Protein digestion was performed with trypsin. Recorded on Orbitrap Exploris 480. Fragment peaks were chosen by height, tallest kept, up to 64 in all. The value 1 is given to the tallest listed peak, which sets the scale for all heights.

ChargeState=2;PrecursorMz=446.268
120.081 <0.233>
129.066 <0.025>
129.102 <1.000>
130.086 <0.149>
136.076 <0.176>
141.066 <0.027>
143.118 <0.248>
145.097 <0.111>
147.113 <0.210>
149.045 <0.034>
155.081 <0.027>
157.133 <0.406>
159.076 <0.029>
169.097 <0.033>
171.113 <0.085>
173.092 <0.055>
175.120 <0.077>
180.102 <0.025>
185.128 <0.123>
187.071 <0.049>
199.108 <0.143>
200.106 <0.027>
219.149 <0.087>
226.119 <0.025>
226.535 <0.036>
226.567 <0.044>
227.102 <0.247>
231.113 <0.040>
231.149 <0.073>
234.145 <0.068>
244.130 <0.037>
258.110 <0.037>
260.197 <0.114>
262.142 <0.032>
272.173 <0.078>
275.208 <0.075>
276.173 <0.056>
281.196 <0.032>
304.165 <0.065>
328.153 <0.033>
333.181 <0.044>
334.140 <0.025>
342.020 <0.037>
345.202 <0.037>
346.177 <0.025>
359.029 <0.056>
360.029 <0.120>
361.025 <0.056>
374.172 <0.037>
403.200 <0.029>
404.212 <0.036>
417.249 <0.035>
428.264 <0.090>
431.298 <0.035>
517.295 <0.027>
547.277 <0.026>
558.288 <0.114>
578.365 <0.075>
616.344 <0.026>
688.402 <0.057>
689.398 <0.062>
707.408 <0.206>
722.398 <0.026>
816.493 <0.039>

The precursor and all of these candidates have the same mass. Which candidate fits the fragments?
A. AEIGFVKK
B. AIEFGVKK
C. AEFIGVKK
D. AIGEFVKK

Candidate B, AIEFGVKK. Matching b and y ions: 3 for A, 6 for B, 3 for C and 4 for D.

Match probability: 99%
Peak labels:
- y1, 147.113
- y2, 275.208
- y4, 431.298
- y5, 578.365
- y6, 707.408
- b2, 185.128
- y1-H2O, 129.102
- y1-NH3, 130.086
- y6-H2O, 689.398
- y6-H2O^2, 345.202
- a2, 157.133
- int(FGV), 304.165
- int(EFG), 334.140
- F immonium, 120.081